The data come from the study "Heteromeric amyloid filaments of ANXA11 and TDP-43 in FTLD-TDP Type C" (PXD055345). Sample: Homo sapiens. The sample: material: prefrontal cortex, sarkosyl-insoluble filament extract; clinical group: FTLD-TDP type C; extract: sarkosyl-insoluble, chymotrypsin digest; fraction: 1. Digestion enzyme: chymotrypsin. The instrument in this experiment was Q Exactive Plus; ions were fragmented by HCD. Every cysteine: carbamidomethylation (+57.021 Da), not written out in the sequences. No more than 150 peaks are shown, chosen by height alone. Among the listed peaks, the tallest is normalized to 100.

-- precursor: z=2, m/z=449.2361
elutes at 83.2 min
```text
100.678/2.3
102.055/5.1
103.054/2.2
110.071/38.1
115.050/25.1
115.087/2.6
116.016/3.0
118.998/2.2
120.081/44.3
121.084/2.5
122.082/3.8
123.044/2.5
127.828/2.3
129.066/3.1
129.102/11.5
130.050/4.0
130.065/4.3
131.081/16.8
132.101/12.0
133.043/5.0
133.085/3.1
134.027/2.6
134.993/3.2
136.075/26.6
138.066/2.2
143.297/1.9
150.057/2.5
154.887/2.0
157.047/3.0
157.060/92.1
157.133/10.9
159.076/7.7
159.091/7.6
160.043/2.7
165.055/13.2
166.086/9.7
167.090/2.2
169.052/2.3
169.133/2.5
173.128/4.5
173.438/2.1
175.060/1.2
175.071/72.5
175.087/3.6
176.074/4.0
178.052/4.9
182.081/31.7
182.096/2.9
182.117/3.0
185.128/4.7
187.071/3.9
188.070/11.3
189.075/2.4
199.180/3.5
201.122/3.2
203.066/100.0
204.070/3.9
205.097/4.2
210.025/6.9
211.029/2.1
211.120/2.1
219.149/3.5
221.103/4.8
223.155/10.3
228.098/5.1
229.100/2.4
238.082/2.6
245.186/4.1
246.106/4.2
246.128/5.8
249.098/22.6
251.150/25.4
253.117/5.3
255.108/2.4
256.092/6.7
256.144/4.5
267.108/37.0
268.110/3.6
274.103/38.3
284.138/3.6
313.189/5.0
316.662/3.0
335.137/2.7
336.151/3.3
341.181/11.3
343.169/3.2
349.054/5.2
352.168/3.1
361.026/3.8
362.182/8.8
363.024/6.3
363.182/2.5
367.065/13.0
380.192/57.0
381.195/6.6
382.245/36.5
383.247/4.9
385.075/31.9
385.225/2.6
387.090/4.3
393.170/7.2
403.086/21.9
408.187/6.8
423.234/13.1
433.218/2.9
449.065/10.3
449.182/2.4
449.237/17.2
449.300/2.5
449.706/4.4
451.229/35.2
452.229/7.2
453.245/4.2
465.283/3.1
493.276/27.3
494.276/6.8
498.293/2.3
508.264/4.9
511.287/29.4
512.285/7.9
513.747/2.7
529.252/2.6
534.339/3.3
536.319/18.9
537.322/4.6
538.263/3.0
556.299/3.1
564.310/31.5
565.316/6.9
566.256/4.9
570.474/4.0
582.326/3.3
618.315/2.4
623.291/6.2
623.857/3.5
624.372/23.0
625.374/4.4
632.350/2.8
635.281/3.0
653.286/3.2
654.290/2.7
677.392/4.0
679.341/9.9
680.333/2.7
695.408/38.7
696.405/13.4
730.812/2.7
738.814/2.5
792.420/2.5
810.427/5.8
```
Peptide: SDALEHLL
Match probability: 0.99
Modifications: none
Formula: C39H64N10O14
Calculated monoisotopic mass: 896.4603 Da
Cleavages seen: 7 of 7
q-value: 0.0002
From protein: NADH dehydrogenase [ubiquinone] 1 alpha subcomplex subunit 10, mitochondrial (NDUFA10, O95299)
Protein positions: 144-151
Organism: Homo sapiens
Order not shown by the fragments: none
Peak labels: y1 at 132.101 | y2 at 245.186 | y3 at 382.245 | y4 at 511.287 | y4++ at 256.144 | y5 at 624.372 | y6 at 695.408 | y7 at 810.427 | b2 at 203.066 | b3 at 274.103 | b6 at 653.286 | y4-H2O at 493.276 | y6-H2O at 677.392 | y7-H2O at 792.420 | b3-H2O at 256.092 | b6-H2O at 635.281 | a2 at 175.071 | a3 at 246.106 | parent++ at 449.237 | int. LEH-H2O at 362.182 | int. LEH at 380.192 | int. ALEH at 451.229 | immonium E at 102.055 | immonium H at 110.071 | a2 isotope at 176.074 | b2 isotope at 204.070 | int. LEH-H2O isotope at 363.182 | int. LEH isotope at 381.195 | y3 isotope at 383.247 | int. ALEH isotope at 452.229 | y4-H2O isotope at 494.276 | y4 isotope at 512.285 | y5 isotope at 625.374 | b6 isotope at 654.290 | y6 isotope at 696.405